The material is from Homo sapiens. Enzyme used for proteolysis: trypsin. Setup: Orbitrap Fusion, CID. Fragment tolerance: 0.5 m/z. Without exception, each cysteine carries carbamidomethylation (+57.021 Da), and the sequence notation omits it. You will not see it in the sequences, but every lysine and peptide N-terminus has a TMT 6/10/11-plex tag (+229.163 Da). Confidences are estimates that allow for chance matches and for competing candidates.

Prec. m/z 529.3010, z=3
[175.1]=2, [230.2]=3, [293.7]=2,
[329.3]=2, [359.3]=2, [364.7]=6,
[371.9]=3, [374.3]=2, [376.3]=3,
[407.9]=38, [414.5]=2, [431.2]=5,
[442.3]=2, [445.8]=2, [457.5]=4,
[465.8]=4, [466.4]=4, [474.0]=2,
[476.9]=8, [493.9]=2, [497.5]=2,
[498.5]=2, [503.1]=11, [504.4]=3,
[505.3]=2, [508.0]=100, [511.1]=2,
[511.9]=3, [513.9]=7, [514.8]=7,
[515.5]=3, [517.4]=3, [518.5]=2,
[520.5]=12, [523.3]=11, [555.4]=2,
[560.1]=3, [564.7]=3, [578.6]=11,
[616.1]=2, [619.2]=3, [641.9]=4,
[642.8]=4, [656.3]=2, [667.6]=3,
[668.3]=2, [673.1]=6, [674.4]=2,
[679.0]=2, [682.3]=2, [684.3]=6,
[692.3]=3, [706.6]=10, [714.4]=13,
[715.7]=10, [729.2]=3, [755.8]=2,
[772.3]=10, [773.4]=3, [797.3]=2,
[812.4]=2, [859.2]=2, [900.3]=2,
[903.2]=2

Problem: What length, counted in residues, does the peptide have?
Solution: It contains 11 residues.

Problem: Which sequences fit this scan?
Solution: AERLDVLEQQR
Estimated probability: 0.99

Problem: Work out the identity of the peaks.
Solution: 407.9 b5^2 | 578.6 b8^2 or y9^2 | 523.3 p-H2O^3 | 772.3 y6 | 706.6 b10^2 | 513.9 b7^2 | 673.1 y5 | 431.2 y3 | 560.1 y4 | 773.4 y6 13C | 682.3 b4-NH3